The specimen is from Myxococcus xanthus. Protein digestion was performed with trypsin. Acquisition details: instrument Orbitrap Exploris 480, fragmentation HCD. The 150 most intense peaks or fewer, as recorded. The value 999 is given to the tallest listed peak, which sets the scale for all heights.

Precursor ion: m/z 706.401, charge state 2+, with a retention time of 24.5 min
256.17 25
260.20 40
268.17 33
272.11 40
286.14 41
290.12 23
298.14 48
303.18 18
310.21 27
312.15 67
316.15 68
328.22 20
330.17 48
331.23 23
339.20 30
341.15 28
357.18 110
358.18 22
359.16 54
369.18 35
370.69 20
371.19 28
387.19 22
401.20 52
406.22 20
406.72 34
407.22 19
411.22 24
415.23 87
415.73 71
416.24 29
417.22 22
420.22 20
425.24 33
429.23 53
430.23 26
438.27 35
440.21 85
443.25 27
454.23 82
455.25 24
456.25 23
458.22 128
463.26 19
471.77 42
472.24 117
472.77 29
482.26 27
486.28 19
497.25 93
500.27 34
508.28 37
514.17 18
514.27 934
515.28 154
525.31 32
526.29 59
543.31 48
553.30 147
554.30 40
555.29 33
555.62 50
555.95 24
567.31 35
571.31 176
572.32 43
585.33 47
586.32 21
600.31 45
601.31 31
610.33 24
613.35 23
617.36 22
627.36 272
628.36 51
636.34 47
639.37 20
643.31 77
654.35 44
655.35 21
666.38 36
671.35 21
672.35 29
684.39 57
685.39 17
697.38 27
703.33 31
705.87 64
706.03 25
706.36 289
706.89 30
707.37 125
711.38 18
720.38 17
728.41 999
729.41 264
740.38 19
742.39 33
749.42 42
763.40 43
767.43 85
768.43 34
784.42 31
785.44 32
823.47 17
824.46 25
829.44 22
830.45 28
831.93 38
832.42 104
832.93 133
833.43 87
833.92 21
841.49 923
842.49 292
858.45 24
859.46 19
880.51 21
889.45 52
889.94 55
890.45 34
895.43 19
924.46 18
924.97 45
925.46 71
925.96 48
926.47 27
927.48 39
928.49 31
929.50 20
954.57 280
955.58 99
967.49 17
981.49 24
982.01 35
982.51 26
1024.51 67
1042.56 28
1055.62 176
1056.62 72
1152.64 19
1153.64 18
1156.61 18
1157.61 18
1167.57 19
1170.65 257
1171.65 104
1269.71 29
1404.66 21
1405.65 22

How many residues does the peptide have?
Length: 13 residues.

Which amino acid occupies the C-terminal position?
Arginine, symbol R.

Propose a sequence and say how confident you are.
AAVDTLITIPNQR
Chance of being right: 0.99

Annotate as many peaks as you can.
728.41 = y6; 514.27 = y4; 841.49 = y7; 842.49 = y7+i; 954.57 = y8; 627.36 = y5; 729.41 = y6+i; 1170.65 = y10; 571.31 = b6; 1055.62 = y9; 515.28 = y4+i; 553.30 = b6-H2O; 458.22 = b5; 357.18 = b4; 1171.65 = y10+i; 955.58 = y8+i; 497.25 = y4-NH3; 767.43 = b8-H2O; 440.21 = b5-H2O; 1056.62 = y9+i; 316.15 = internal VDT; 312.15 = internal DTL-H2O; 684.39 = b7; 628.36 = y5+i; 298.14 = internal VDT-H2O; 330.17 = internal DTL; 572.32 = b6+i; 286.14 = internal AVD; 554.30 = b6-H2O+i; 666.38 = b7-H2O; 768.43 = b8-H2O+i; 785.44 = b8; 1269.71 = y11; 443.25 = internal DTLI; 310.21 = internal TLI-H2O; 430.23 = a5; 824.46 = y7-NH3; 610.33 = y5-NH3; 358.18 = b4+i; 387.19 = internal AVDT; 417.22 = y3; 880.51 = b9-H2O; 328.22 = internal TLI; 1152.64 = y10-H2O; 303.18 = y2; 711.38 = y6-NH3; 1153.64 = y10-H2O+i; 823.47 = y7-H2O

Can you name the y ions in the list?
y2, y3, y4, y5, y6, y7, y8, y9, y10 and y11.

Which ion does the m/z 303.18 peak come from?
That's y2 at m/z 303.18, in other words the last 2 residues (QR), charge 1+.

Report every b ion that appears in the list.
b4, b5, b6, b7 and b8.

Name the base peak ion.
The peak at m/z 728.41 belongs to y6, i.e. the last 6 residues (TIPNQR), charge 1+.